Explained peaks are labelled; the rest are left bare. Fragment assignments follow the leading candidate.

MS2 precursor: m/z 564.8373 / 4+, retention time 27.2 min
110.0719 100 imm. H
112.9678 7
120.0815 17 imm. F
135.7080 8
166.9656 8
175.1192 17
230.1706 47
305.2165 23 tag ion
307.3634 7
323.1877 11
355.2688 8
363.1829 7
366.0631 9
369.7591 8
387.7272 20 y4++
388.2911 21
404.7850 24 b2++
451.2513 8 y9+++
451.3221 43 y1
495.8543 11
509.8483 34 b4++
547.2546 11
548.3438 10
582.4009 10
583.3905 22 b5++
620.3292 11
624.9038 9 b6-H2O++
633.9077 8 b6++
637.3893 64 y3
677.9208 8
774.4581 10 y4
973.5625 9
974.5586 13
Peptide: [TMTpro]-K[TMTpro]APIFTSEHGEK[TMTpro]
Match confidence: 99%
Lower-ranked matches: -
Calculated mass: 2255.3096 Da; Explained intensity: 61%; Bonds covered: 8 of 11; Protein: Cytoplasmic protein NCK2 (Nck2, O55033); Measured neutral mass: 2255.320 Da; Residues the ladder does not order: K1-A2, S7-E8, G10-E11

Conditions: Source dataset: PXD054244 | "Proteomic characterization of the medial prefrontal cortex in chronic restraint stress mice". Sample source (organism): Mus musculus. Sample details: material: medial prefrontal cortex. The peptides come from proteins digested with trypsin. Acquisition was done on Orbitrap Fusion Lumos.